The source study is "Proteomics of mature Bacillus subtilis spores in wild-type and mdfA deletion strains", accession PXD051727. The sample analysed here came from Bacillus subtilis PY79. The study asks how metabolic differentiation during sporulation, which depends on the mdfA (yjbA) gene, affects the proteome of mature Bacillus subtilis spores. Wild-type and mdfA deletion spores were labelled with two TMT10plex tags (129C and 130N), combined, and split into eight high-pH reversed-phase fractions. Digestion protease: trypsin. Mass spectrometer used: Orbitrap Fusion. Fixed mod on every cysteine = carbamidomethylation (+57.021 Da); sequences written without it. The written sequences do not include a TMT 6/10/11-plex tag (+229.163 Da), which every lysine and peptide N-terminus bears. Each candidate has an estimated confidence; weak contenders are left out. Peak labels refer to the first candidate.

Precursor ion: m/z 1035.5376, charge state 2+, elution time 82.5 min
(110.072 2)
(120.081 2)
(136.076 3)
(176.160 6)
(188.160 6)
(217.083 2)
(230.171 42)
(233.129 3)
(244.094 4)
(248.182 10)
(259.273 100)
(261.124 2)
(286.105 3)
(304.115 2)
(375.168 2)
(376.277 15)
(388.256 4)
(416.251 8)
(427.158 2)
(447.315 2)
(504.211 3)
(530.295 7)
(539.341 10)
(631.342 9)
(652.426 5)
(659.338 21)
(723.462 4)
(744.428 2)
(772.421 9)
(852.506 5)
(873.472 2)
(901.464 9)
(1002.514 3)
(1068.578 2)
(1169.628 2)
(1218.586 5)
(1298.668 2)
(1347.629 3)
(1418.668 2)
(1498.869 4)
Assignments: y1 +K = 376.28, y2 +Y = 539.34, y3 +L = 652.43, y4 +A = 723.46, y5 +E = 852.51, y7 +TD = 1068.58, y8 +T = 1169.63, y9 +E = 1298.67, b1 +W = 416.25, b2 +N = 530.30, b3 +E = 659.34, b4 +I = 772.42, b5 +E = 901.46, b6 +T = 1002.51, b8 +TD = 1218.59, b9 +E = 1347.63, b10 +A = 1418.67, a1 = 388.26, a3 = 631.34, a4 = 744.43, a5 = 873.47, Y immonium = 136.08, cleaved tag = 230.17
Best match: WNEIETTDEALYK
Probability: 90%
Other candidates: n/a
Mods: only the fixed ones
Theoretical neutral mass: 2069.0723 Da
Mass error: -5.6 ppm
Matched intensity: 53%
Cleavages seen: 11 of 12
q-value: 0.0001
Protein: Aconitate hydratase A (citB, P09339)
Position in protein: 636-648
Observed mass: 2069.061 Da
Order not fixed by the main ion series: T7-D8